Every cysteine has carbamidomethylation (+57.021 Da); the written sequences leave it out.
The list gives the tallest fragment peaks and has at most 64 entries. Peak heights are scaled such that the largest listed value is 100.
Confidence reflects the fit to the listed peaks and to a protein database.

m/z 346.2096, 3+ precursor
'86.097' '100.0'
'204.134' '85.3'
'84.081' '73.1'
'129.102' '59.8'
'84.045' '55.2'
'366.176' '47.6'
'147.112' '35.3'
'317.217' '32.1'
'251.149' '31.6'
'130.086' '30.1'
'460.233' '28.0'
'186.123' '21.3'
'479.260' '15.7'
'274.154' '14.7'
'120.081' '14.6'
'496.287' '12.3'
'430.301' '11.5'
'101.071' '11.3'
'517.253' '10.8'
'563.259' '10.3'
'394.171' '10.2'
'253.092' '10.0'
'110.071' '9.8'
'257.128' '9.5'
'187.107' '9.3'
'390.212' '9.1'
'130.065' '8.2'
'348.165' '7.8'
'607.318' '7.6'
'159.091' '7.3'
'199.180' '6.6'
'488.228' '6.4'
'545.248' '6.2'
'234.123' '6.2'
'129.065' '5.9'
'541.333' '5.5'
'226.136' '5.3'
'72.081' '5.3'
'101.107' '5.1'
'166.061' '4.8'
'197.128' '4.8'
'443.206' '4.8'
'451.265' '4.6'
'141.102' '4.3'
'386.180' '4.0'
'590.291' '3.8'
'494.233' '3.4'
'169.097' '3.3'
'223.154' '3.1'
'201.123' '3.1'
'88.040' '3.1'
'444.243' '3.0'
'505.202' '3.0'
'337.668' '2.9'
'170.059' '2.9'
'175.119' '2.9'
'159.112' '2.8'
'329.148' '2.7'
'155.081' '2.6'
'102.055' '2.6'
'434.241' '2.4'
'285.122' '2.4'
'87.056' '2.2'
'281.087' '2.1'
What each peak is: 147.112 y_1 +K, 204.134 y_2 +G, 317.217 y_3 +L, 159.112 y_3^2, 430.301 y_4 +L, 251.149 b_2 +LH, 366.176 b_3 +D, 479.260 b_4 +L, 607.318 b_5 +Q, 129.102 y_1-H2O, 130.086 y_1-NH3, 186.123 y_2-H2O, 187.107 y_2-NH3, 541.333 y_5-NH3, 348.165 b_3-H2O, 590.291 b_5-NH3, 223.154 a_2, 451.265 a_4, 253.092 int HD, 494.233 int HDLQ, 84.045 Q-NH3 immonium, 84.081 K-NH3 immonium, 86.097 L/I immonium, 88.040 D immonium, 101.071 Q immonium, 101.107 K immonium, 110.071 H immonium
Candidates, best first:
1) LHDLQLLGK (prob. 99%)
Elemental formula: C47H81N13O13
Calculated monoisotopic mass: 1035.6077 Da
Mass error: -0.7 ppm
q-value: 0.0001
Residues whose order the peaks leave open: L1-H2

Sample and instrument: The protease used was trypsin.